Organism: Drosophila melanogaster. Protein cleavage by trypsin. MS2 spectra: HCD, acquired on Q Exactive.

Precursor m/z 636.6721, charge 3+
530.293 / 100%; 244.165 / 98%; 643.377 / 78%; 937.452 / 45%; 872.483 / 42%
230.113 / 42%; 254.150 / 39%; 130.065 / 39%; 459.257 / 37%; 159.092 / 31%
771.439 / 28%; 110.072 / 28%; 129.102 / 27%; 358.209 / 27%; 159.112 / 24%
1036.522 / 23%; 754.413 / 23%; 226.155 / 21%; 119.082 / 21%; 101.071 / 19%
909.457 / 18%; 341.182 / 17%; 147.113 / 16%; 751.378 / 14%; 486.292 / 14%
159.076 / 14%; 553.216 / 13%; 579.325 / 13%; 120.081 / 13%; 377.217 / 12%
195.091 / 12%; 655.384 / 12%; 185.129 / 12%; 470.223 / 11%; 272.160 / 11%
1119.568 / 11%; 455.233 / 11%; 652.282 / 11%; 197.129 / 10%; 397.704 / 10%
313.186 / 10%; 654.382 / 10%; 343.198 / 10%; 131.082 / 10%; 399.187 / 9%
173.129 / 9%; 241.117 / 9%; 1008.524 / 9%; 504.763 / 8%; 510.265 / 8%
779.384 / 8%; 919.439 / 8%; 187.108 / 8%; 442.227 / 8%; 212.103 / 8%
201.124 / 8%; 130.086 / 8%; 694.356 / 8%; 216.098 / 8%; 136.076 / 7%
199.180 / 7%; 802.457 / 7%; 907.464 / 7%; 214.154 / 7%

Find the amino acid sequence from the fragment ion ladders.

Taking the precursor at m/z 636.6721 with its charge of 3+, we get a neutral mass of 1906.994 Da.

y-ion ladder, read starting at the C-terminus, from H2O plus a proton (19.018):
y1 147.113: +128.095 = K
y2 244.165: +97.052 = P
y3 358.209: +114.044 = N
y4 459.257: +101.048 = T
y5 530.293: +71.036 = A
y6 643.377: +113.084 = L/I
y7 771.439: +128.062 = Q
y8 872.483: +101.044 = T
The last y ion falls 1035.52 short of MH+, which corresponds to a gap that this step does not resolve

b series (read from the N-terminus; start 1.007, a proton):
b2 159.076: +158.069 = a gap that may be A + S, or G + T (this step gives no order)
b3 272.160: +113.084 = L/I
b? 579.325: +307.165 = a gap that this step does not resolve
b? 694.356: +115.031 = possibly D
b? 751.378: +57.022 = G
b? 937.452: +186.074 = W
b? 1036.522: +99.070 = V

So far the sequence reads {158.069}L{307.165}{115.031}GWVTQLATNPK, with masses in place of the unread parts. I and L are not distinguished.

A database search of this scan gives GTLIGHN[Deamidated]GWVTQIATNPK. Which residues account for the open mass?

GT accounts for the 158.069 gap (calc. 158.069).
IGH accounts for the 307.165 gap (calc. 307.164).
N[Deamidated] accounts for the 115.031 gap (calc. 115.027).
Its calculated mass is 1906.990 Da, and the precursor gives 1906.994.

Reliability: 98%
Labelled peaks: 147.113 (y1), 244.165 (y2), 358.209 (y3), 459.257 (y4), 530.293 (y5), 643.377 (y6), 771.439 (y7), 872.483 (y8), 159.076 (b2), 272.160 (b3), 579.325 (b6), 694.356 (b7), 751.378 (b8), 937.452 (b9), 1036.522 (b10), 129.102 (y1-H2O), 130.086 (y1-NH3), 226.155 (y2-H2O), 341.182 (y3-NH3), 442.227 (y4-NH3), 313.186 (y6-H2O++), 754.413 (y7-NH3), 377.217 (y7-H2O++), 254.150 (b3-H2O), 919.439 (b9-H2O), 1119.568 (b11-H2O), 131.082 (a2), 909.457 (a9), 1008.524 (a10), 173.129 (internal VT-CO), 185.129 (internal IA), 201.124 (internal VT), 212.103 (internal NP), 216.098 (internal TN), 230.113 (internal TQ), 343.198 (internal TQI), 101.071 (imm. Q), 110.072 (imm. H), 159.092 (imm. W)